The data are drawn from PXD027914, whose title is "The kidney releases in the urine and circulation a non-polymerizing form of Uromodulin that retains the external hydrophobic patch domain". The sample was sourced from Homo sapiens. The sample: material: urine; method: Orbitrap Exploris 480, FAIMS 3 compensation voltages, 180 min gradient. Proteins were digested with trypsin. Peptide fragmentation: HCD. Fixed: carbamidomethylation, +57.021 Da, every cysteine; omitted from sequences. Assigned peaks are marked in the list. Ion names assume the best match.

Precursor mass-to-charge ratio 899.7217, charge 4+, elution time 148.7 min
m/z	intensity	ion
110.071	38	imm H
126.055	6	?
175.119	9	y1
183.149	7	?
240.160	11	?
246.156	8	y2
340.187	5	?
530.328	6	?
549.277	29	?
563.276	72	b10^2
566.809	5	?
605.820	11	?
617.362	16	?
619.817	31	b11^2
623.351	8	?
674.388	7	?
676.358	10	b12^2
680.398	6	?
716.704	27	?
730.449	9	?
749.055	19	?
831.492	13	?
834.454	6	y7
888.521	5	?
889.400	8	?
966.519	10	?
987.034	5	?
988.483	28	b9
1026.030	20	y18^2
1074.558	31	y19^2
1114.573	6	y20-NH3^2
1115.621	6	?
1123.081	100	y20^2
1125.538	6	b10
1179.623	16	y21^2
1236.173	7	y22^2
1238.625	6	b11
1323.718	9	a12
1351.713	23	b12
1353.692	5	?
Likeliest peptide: SGNTFRPEVHLLPPPSEELALNELVTLTCLAR with a sodium ion in place of a proton (+21.982 Da) (unlocalised)
ID confidence: 40%